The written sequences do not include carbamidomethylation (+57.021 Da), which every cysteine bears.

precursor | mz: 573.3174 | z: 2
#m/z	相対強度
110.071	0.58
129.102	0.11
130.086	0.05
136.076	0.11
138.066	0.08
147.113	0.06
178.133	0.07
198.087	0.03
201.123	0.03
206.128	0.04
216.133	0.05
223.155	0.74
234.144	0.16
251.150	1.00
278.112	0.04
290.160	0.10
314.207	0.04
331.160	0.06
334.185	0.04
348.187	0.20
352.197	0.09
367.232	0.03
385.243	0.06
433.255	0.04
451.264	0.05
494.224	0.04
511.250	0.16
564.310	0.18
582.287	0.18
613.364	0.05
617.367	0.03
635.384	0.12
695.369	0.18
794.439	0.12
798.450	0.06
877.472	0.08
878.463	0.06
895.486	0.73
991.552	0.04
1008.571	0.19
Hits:
* HLTVLAYNSK: 99%
Modifications: none
Elemental formula: C52H84N14O15
Mass error: -3.3 ppm
Share of listed intensity explained: 93%
Taxon: Homo sapiens
Identified fragments: 110.071 immonium H, 129.102 y1-H2O, 130.086 y1-NH3, 136.076 immonium Y, 147.113 y1, 201.123 int(TV), 216.133 y2-H2O, 223.155 a2, 234.144 y2, 251.150 b2, 278.112 int(YN), 314.207 int(LTV), 331.160 y3-NH3, 334.185 b3-H2O, 348.187 y3, 352.197 b3, 385.243 int(TVLA), 433.255 b4-H2O, 451.264 b4, 494.224 y4-NH3, 511.250 y4, 564.310 prec-H2O^2, 582.287 y5, 635.384 b6, 695.369 y6, 794.439 y7, 798.450 b7, 877.472 y8-H2O, 878.463 y8-NH3, 895.486 y8, 991.552 y9-NH3, 1008.571 y9

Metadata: Derived from Homo sapiens. The peptide ions were fragmented by HCD.